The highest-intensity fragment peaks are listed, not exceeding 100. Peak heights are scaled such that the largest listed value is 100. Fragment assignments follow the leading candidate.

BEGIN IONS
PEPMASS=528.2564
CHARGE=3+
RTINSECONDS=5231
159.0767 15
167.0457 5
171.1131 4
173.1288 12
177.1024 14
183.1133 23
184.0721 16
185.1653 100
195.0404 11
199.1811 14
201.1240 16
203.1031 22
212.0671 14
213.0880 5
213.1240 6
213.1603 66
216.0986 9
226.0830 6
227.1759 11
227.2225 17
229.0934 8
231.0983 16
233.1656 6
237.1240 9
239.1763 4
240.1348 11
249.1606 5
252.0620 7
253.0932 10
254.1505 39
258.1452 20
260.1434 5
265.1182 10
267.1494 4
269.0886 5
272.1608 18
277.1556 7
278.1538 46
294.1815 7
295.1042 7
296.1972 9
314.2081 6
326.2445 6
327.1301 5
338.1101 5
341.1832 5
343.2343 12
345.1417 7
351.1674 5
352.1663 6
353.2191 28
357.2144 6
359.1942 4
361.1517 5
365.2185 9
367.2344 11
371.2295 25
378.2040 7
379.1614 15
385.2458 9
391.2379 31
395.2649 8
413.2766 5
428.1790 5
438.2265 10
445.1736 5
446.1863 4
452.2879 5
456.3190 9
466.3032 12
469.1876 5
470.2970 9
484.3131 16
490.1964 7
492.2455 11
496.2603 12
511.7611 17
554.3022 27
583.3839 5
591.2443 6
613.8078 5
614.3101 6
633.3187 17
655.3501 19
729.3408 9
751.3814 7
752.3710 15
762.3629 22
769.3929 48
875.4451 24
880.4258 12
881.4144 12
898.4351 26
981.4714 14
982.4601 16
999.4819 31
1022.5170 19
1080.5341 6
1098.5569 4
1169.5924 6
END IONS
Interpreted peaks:
* 294.1815 = y2 +FK
* 365.2185 = y3 +A
* 183.1133 = y3^2
* 496.2603 = y4 +M
* 633.3187 = y5 +H
* 762.3629 = y6 +E
* 875.4451 = y7 +L
* 438.2265 = y7^2
* 1022.5170 = y8 +F
* 511.7611 = y8^2
* 1169.5924 = y9 +F
* 613.8078 = y10^2 +G
* 229.0934 = b2 +NN
* 277.1556 = y2-17
* 212.0671 = b2-17
* 269.0886 = b3-17
* 614.3101 = y10^2 13C
Peptide: NNGAGFFLEHMAFK, 99%
Calculated monoisotopic mass: 1581.7398 Da; Bond coverage: 10 of 13; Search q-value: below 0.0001; From protein: Mitochondrial-processing peptidase subunit beta (uqcrc1, Q6PBH6); Protein's organism: Danio rerio; Precursor neutral mass: 1581.747 Da; Order not fixed by the main ion series: G3-A4, F13-K14
Apparently also in the isolation window: VLLSAVTENTYLMK, 3+, precursor 527.96. Ions: b2 213.1603, y2 278.1538, b3 326.2445, y3 391.2379, b4 413.2766, b5 484.3131, y4 554.3022, b6 583.3839, y5 655.3501, y6 769.3929, y7 898.4351, y8 999.4819, y9 1098.5569

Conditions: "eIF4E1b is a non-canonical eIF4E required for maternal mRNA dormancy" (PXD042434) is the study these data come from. The origin of the sample is Danio rerio. Proteolytic enzyme: trypsin. Precursors were fragmented using HCD.